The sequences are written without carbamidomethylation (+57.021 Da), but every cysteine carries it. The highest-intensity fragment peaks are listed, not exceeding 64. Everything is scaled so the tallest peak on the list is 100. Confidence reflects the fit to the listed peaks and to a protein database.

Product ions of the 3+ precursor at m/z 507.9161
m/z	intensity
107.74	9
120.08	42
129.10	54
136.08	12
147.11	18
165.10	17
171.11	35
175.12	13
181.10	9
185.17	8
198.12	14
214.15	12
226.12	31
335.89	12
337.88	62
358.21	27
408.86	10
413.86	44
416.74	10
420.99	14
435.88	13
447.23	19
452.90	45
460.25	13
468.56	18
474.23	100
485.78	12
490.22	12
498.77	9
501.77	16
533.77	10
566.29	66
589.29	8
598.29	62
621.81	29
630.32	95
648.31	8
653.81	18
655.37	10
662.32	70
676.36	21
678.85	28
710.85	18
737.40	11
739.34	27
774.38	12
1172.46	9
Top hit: TPQEM[Oxidation]SRPTTTTR
ID confidence: very strong, 99%
Mods: oxidation on M5 | Formula: C60H104N20O24S | Error: +0.8 ppm | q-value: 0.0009 | Organism: Aspergillus brasiliensis
Peak identities: 171.11 a2; 175.12 y1; 181.10 b2-H2O; 416.74 y7²⁺; 460.25 y8²⁺; 474.23 y12³⁺; 501.77 y9-CH4SO²⁺; 533.77 y9²⁺; 566.29 y10-CH4SO²⁺; 589.29 y10-H2O²⁺; 598.29 y10²⁺; 630.32 y11-CH4SO²⁺; 653.81 y11-NH3²⁺; 662.32 y11²⁺; 676.36 y6; 678.85 y12-CH4SO²⁺; 710.85 y12²⁺

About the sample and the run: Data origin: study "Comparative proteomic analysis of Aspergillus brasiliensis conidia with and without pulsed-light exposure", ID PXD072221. Organism of origin: Aspergillus brasiliensis CBS 101740. Conditions of this sample: strain: CBS 101740; material: conidia; treatment: untreated control; dose: 0 J/cm2. Protein cleavage by trypsin. Acquisition was done on Q Exactive HF.